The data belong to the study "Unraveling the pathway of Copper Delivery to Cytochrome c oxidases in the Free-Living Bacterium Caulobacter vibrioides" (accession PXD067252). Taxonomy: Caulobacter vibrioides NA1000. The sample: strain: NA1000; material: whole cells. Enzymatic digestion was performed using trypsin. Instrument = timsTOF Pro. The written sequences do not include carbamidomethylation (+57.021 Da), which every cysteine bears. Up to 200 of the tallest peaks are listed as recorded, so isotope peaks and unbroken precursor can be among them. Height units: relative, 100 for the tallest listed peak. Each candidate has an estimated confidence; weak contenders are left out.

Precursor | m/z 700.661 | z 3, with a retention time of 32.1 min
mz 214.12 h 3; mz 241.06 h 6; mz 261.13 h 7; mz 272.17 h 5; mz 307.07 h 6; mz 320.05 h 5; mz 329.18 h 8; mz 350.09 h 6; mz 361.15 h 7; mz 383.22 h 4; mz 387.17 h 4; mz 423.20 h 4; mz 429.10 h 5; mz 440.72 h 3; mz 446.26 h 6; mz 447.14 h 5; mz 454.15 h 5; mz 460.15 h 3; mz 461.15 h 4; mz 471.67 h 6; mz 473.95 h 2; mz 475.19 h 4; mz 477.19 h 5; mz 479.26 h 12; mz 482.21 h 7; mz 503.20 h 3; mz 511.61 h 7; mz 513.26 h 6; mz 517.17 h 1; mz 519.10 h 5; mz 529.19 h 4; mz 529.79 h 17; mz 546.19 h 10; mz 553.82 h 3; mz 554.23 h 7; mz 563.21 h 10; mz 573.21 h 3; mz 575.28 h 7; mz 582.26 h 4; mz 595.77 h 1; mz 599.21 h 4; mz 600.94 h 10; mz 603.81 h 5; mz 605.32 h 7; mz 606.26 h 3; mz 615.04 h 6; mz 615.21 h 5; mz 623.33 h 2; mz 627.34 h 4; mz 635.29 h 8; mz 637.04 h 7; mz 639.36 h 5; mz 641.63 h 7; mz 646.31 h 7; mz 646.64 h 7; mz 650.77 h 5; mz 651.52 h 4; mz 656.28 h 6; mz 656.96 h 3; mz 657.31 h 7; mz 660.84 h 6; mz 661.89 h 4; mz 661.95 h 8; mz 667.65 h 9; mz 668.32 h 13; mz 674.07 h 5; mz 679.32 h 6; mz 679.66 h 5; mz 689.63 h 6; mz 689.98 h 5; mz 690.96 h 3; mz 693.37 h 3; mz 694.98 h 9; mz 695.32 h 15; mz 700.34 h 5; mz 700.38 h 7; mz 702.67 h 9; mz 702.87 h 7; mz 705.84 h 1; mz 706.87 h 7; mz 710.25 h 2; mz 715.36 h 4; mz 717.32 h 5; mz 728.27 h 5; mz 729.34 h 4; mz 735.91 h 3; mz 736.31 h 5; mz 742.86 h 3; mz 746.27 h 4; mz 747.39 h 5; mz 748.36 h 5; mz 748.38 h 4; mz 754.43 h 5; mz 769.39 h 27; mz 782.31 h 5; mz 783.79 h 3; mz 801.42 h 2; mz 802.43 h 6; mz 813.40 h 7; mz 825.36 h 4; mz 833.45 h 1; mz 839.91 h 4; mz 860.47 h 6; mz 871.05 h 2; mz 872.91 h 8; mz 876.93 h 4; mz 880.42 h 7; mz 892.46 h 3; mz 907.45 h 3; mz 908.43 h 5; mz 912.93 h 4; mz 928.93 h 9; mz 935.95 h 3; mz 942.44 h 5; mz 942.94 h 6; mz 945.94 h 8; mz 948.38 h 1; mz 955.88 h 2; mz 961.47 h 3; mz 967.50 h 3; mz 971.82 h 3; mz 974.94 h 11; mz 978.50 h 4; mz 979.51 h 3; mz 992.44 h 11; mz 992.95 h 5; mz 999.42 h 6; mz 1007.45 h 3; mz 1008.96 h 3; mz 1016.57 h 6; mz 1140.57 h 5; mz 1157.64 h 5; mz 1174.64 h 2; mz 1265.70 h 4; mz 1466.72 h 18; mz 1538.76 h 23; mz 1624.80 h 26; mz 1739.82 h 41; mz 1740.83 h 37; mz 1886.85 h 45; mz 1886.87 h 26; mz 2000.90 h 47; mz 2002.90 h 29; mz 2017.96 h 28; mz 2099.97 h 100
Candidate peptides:
- VNM[+15.9949]DSAFNM[+15.9949]TRPVIEGMR | secure, 98%
PTMs: oxidation on M3 and oxidation on M9; Formula: C86H142N26O29S3; Calculated mass: 2098.9598 Da; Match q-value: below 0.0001; Organism: Caulobacter vibrioides; Neutral mass: 2098.961 Da; Order taken from the database: F7-M9, P12-V13, I14-R18
Interpreted peaks: 214.12 -> b(2); 361.15 -> b(3); 475.19 -> y(4)-NH3; 479.26 -> y(8)^2+; 529.79 -> y(9)^2+; 546.19 -> b(5)-NH3; 563.21 -> b(5); 605.32 -> y(5); 694.98 -> p-NH3^3+; 717.32 -> b(7)-CH4SO; 769.39 -> y(13)^2+; 801.42 -> y(7); 992.44 -> y(17)-NH3^2+; 1466.72 -> y(12); 1624.80 -> y(14); 1739.82 -> y(15); 1740.83 -> y(15) M+1; 1886.85 -> y(16); 2000.90 -> y(17); 2099.97 -> p